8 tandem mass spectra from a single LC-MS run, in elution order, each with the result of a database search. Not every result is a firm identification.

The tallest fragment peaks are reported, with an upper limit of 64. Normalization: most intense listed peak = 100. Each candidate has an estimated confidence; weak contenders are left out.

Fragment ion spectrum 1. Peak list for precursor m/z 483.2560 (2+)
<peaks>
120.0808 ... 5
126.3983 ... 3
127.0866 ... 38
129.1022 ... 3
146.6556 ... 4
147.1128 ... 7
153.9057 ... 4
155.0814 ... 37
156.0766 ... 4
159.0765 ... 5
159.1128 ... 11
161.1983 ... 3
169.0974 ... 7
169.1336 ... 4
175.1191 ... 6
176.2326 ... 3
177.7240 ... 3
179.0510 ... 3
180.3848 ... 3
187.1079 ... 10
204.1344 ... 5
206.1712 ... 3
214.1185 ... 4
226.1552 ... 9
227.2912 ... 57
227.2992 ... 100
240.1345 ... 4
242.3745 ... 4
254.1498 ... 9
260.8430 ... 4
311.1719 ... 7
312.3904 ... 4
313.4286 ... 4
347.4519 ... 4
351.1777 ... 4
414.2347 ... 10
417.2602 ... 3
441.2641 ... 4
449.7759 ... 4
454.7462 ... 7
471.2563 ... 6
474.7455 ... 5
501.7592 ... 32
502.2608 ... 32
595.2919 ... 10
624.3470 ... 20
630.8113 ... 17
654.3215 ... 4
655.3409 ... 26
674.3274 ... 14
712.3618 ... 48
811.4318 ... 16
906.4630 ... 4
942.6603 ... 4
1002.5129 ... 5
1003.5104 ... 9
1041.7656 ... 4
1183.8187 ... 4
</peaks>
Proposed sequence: GPVGPSGPP(+15.99)GK 70%
Peak identities:
147.1128 → y1 +K
204.1344 → y2 +G
414.2347 → y4 +PP(+15.99)
471.2563 → y5 +G
655.3409 → y7 +PS
712.3618 → y8 +G
811.4318 → y9 +V
454.7462 → y10++ +P
155.0814 → b2 +GP
254.1498 → b3 +V
311.1719 → b4 +G
129.1022 → y1-H2O
187.1079 → y2-NH3
127.0866 → a2
226.1552 → a3
474.7455 → parent-NH3++

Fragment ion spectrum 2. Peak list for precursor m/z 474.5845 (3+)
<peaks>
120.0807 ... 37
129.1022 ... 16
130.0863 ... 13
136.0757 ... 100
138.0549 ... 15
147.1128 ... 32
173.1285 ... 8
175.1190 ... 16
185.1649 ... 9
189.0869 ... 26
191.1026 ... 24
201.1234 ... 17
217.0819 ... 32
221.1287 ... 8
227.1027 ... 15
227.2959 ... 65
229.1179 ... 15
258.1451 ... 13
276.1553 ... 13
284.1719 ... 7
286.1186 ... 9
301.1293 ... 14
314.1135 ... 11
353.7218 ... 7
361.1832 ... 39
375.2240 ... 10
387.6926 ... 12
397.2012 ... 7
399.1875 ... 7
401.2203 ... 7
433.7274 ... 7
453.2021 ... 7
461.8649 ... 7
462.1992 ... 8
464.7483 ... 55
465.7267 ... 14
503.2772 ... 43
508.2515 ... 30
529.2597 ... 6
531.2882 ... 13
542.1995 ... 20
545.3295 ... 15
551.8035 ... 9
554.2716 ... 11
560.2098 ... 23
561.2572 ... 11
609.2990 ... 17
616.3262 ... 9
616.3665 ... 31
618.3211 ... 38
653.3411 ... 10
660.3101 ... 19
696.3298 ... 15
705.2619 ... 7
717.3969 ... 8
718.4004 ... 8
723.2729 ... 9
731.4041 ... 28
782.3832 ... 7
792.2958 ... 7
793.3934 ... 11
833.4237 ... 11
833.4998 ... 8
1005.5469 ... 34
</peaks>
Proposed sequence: LVHRDIVGDPETA 70%
Peak identities:
191.1026 → y2 +TA
833.4998 → b7
1005.5469 → b9 +GD
503.2772 → b9++
551.8035 → b10++ +P
616.3262 → b11++ +E
399.1875 → y4-H2O
717.3969 → b6-NH3
185.1649 → a2

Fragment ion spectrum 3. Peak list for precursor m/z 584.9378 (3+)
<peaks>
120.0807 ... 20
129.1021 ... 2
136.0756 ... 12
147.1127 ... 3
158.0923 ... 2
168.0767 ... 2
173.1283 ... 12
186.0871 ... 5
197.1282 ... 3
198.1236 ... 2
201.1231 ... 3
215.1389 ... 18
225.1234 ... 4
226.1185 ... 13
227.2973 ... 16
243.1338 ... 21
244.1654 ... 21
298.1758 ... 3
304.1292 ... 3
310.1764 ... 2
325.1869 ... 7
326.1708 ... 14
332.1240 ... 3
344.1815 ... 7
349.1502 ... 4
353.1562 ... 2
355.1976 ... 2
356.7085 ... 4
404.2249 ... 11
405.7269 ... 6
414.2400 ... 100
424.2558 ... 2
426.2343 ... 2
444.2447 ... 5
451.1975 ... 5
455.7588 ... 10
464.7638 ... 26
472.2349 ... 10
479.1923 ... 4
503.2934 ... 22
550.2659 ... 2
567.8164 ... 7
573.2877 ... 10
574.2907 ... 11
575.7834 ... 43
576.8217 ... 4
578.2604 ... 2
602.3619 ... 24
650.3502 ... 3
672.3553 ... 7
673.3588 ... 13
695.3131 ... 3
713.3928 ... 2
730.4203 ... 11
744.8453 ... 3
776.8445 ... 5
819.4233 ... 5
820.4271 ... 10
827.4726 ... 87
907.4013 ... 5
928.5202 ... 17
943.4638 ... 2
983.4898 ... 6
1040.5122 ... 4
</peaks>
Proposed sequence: none found

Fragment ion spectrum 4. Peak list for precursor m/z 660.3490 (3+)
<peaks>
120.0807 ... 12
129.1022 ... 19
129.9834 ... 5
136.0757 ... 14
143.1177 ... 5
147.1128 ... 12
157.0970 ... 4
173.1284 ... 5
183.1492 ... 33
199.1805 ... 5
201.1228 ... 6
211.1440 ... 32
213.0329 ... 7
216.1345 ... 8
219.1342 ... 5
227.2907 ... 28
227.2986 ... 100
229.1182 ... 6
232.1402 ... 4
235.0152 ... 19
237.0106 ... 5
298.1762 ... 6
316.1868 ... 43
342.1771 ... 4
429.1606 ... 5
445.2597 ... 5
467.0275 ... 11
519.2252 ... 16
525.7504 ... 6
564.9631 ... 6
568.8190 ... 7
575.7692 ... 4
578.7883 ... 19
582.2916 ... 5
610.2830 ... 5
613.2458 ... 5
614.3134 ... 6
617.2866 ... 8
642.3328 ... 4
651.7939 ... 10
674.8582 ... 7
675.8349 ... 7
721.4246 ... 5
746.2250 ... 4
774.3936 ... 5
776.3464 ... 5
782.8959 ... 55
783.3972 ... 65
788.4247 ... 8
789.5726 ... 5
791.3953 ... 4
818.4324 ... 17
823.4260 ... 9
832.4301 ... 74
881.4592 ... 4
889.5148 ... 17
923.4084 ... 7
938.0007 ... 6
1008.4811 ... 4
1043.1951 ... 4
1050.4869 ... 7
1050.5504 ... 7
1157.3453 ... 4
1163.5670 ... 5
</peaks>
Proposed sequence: KSPSDVKPLPSPDTDVPLS 90%
Error: -0.4 ppm
Backbone bonds with an ion: 8 of 18
Peak identities:
219.1342 → y2 +LS
316.1868 → y3 +P
216.1345 → b2 +KS
157.0970 → b3++ +P
614.3134 → b6 +SDV
568.8190 → b11++
674.8582 → b13++ +PD
782.8959 → b15++ +TD
832.4301 → b16++ +V
201.1228 → y2-H2O
298.1762 → y3-H2O
823.4260 → b16-H2O++
429.1606 → int(PDTD)
613.2458 → int(PSPDTD)
783.3972 → b15++ M+1

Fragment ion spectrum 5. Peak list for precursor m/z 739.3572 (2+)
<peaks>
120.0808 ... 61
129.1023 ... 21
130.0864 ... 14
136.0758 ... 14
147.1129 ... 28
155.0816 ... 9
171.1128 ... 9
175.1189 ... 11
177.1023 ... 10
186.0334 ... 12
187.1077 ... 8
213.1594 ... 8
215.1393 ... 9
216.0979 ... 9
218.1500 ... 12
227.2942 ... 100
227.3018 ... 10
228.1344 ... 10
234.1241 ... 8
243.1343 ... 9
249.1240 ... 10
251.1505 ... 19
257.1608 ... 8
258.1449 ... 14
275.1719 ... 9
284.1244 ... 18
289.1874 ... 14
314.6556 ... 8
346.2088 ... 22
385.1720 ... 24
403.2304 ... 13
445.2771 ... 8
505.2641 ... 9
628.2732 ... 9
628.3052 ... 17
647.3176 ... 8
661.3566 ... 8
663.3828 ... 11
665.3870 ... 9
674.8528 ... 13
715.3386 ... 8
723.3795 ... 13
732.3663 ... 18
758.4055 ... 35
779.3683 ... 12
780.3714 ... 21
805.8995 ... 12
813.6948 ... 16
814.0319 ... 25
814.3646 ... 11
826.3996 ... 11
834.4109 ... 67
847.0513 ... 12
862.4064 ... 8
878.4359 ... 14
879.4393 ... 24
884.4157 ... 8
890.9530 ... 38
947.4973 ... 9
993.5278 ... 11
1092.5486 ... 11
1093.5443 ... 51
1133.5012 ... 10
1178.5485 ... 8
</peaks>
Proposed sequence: PGETPSWTGSGFVR 70%
Peak identities:
175.1189 → y1 +R
723.3795 → y7
1093.5443 → y10 +PSW
155.0816 → b2 +PG
284.1244 → b3 +E
385.1720 → b4 +T
257.1608 → y2-NH3
120.0808 → imm(F)

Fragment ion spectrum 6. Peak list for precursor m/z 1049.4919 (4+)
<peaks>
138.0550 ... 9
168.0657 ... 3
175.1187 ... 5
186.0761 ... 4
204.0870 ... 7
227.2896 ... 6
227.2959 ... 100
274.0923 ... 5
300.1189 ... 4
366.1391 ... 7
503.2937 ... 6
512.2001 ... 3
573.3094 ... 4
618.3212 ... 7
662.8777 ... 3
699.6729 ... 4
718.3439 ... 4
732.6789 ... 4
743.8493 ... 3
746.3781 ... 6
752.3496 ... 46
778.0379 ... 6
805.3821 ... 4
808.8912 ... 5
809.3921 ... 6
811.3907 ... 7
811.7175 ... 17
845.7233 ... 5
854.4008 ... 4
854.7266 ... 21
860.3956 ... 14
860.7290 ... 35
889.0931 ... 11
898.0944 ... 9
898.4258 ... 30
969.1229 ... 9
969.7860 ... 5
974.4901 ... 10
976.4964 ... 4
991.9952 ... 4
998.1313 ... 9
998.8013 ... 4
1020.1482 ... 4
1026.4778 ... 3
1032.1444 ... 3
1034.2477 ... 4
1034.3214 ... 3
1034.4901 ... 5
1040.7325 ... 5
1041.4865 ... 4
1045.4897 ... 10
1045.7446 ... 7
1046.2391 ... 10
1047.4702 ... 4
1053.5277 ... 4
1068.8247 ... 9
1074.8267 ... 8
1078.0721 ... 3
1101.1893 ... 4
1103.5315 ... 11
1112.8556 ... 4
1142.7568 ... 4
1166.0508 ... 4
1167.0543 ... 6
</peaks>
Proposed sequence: EQGLRDIASTPHELYRN(+0.98)DYATM(+15.99)LPDSTEIDQDTINR 40%; or EQ(+0.98)GLRDIASTPHELYRNDYATM(+15.99)LPDSTEIDQDTINR 30%
Peak identities under the best match:
175.1187 → y1 +R
503.2937 → y4 +TIN
618.3212 → y5 +D
746.3781 → y6 +Q
974.4901 → y8 +ID
1103.5315 → y9 +E
752.3496 → y13++
808.8912 → y14++ +L
699.6729 → b18+++
1166.0508 → b20++ +YA
811.3907 → b21+++ +T
860.3956 → b22+++ +M(+15.99)
898.0944 → b23+++ +L
1053.5277 → b10-H2O
300.1189 → int(PDS)
809.3921 → y14++ M+1
860.7290 → b22+++ M+1

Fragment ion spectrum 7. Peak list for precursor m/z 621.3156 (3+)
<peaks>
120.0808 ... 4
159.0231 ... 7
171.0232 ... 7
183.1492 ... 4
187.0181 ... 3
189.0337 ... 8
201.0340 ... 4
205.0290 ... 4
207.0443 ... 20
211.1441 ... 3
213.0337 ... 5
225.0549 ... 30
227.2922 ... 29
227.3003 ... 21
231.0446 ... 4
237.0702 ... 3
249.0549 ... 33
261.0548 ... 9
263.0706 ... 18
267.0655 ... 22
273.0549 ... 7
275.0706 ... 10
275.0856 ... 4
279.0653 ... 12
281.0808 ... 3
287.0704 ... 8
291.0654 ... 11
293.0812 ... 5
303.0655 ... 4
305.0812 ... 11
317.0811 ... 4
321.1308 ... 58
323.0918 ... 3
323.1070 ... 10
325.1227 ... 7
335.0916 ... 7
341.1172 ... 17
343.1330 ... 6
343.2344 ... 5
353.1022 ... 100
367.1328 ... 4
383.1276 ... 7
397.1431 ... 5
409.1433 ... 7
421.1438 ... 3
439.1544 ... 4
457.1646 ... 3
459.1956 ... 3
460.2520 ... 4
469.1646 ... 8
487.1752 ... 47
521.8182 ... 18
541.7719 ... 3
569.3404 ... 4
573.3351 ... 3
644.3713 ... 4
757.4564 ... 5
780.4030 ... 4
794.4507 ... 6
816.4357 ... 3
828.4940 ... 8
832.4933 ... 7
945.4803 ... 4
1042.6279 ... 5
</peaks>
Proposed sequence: RFN(+0.98)TFIHEDIWNIR 25%
Peak identities:
816.4357 → y6
945.4803 → y7 +E
541.7719 → y8++ +H
780.4030 → b6
120.0808 → imm(F)

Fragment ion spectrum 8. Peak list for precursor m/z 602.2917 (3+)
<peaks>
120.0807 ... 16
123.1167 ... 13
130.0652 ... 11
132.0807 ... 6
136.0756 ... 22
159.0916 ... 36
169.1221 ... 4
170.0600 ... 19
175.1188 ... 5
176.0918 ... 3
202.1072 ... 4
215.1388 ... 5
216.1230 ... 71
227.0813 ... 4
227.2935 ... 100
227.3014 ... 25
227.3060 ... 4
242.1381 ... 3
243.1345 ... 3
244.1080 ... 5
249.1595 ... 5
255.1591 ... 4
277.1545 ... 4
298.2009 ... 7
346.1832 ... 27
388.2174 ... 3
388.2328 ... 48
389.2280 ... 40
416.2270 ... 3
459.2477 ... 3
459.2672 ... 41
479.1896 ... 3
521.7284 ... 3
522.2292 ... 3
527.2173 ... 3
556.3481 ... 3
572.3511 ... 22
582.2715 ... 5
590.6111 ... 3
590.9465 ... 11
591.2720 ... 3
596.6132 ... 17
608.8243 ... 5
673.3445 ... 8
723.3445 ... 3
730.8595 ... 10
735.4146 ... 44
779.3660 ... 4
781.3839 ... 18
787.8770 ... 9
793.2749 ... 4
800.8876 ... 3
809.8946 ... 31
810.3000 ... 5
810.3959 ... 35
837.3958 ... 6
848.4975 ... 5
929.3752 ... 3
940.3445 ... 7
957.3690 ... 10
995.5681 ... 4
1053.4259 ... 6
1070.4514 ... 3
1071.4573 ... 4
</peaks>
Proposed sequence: WGTDEAQFIYILGNR and a sodium ion in place of a proton (+21.982 Da), position not fixed by the fragments 90%
Peak identities:
175.1188 → y1 +R
346.1832 → y3 +GN
459.2672 → y4 +L
572.3511 → y5 +I
735.4146 → y6 +Y
848.4975 → y7 +I
995.5681 → y8 +F
673.3445 → y11++ +E(+21.98)AQ
730.8595 → y12++ +D
781.3839 → y13++ +T
809.8946 → y14++ +G
244.1080 → b2 +WG
810.3000 → b7
957.3690 → b8 +F
1070.4514 → b9 +I
800.8876 → y14-H2O++
793.2749 → b7-NH3
940.3445 → b8-NH3
1053.4259 → b9-NH3
929.3752 → a8
596.6132 → parent-NH3+++
249.1595 → int(IY-CO)
277.1545 → int(IY)
120.0807 → imm(F)
136.0756 → imm(Y)
159.0916 → imm(W)
810.3959 → y14++ M+1
1071.4573 → b9 M+1

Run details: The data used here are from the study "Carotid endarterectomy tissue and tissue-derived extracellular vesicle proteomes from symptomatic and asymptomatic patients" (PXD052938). The sample derives from Homo sapiens. Tissue was pulverised and extracted in RIPA buffer. EVs were isolated by collagenase digestion, size exclusion chromatography and density gradient ultracentrifugation. Digestion used the PreOmics iST kit (Lys-C/trypsin). Label-free LC-MS/MS was run on an Orbitrap Exploris 480. The digesting enzyme was trypsin. The measurements used Orbitrap Exploris 480 as the mass spectrometer and HCD for fragmentation.